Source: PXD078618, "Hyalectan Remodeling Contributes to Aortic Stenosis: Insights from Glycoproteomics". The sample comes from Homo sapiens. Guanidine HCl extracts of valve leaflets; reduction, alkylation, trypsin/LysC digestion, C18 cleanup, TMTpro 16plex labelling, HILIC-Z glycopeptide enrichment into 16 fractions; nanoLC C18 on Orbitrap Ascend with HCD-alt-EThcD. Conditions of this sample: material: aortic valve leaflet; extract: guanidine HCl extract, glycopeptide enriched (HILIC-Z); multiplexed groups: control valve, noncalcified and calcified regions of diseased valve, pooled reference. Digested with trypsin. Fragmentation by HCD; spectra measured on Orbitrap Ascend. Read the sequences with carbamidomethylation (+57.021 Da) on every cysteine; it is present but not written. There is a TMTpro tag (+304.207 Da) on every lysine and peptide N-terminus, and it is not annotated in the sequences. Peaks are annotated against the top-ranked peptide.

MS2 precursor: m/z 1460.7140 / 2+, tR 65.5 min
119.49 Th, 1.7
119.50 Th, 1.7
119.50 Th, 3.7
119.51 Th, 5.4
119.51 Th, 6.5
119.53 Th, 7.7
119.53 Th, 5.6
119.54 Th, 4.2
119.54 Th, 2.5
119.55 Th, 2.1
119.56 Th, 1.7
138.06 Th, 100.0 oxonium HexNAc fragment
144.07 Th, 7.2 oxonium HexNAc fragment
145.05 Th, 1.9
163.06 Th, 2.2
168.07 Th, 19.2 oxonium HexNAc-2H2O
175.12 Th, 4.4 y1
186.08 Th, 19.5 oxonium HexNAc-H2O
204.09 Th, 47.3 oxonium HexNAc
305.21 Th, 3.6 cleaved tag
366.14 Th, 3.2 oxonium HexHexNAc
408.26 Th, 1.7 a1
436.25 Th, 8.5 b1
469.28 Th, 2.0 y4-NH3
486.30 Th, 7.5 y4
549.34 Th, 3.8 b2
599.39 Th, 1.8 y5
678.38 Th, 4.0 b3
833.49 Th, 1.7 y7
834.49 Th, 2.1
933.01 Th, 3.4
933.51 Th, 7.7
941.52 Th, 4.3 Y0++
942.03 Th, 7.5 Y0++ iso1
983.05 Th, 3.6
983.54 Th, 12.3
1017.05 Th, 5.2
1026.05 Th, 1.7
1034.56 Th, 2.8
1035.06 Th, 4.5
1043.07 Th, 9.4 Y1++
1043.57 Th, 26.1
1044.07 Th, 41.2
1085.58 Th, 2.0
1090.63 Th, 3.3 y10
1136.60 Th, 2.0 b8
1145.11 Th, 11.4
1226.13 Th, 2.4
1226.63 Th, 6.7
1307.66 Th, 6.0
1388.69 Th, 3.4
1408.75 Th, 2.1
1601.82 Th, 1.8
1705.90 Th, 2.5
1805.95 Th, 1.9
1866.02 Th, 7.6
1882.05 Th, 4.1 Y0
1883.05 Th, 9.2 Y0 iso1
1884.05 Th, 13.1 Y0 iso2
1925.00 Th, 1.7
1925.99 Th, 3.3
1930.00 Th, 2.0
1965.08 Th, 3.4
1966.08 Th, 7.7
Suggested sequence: MIENGSLSFLPTLR with an N-glycan of about 1038 Da, composition not settled, probability 90%
Measured neutral mass: 2919.413 Da